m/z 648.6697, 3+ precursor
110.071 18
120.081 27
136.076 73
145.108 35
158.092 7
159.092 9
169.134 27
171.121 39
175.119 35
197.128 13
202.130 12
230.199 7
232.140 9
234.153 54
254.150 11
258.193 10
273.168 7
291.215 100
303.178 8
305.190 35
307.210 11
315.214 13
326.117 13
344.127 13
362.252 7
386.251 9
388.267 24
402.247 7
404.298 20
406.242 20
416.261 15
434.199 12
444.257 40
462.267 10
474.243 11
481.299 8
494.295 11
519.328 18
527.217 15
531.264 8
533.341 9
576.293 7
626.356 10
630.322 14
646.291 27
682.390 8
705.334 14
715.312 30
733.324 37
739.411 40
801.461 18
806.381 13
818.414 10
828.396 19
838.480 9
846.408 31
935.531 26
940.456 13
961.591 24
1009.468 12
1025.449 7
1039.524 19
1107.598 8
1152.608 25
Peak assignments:
291.22: y1 +K(itraq4)
406.24: y2 +D
519.33: y3 +L
682.39: y4 +Y
739.41: y5 +G
838.48: y6 +V
935.53: y7 +P
202.13: b1 +(itraq4)-G
474.24: b4 +SGQ
531.26: b5 +G
646.29: b6 +D
733.32: b7 +S
846.41: b8 +L
1009.47: b9 +Y
715.31: b7-H2O
828.40: b8-H2O
818.41: a8
254.15: internal PVG
136.08: Imm-Y
145.11: whole tag
Ranked matches: {"(itraq4)-GSGQGDSLYPVGYLDK(itraq4)": 0.99}
Modifications: an iTRAQ 4-plex tag on the N-terminus and an iTRAQ 4-plex tag on K16; Molecular formula: C81[13C]6H134N20[15N]2O28; Share of listed intensity explained: 43%; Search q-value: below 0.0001; From protein: ER membrane protein complex subunit 4 (Emc4, Q9CZX9); Protein positions: 35-50; Species: Mus musculus; Precursor neutral mass: 1942.987 Da; Stretches of unproven order: S2-Q4

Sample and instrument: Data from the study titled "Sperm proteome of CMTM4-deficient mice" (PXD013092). The sample derives from Mus musculus. The peptides come from proteins digested with trypsin. MS used: Q Exactive.